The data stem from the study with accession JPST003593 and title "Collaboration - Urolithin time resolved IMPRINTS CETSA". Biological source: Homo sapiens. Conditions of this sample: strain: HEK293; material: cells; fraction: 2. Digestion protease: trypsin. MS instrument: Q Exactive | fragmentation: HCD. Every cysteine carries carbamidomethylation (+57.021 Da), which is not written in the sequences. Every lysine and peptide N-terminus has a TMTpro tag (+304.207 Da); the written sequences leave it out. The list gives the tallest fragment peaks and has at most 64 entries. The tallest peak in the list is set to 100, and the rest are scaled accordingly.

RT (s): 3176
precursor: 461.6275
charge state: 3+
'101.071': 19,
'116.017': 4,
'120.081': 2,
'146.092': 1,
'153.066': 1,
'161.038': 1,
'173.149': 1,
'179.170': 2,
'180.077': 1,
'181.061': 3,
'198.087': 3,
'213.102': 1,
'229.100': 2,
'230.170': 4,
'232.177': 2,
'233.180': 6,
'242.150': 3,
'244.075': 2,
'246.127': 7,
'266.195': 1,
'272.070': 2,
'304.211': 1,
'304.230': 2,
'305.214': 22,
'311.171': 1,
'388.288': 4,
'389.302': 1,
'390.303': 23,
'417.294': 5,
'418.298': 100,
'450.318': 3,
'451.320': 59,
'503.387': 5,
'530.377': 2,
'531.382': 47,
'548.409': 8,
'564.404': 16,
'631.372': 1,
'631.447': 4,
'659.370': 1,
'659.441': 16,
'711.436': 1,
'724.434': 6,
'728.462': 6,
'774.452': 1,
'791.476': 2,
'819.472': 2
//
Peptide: LLCGAIK
Match confidence: 0.85
Mods: only the fixed ones | Formula: C50[13C]14H113N11[15N]4O15S | Calculated monoisotopic mass: 1381.8612 Da | Bond coverage: 4 of 6 | Precursor neutral mass: 1381.861 Da | Order not shown by the fragments: C3-A5
Peak labels: {"451.320": "y1", "564.404": "y2", "418.298": "b1", "531.382": "b2", "819.472": "b5", "390.303": "a1", "503.387": "a2", "791.476": "a5", "242.150": "GAI internal", "305.214": "whole tag"}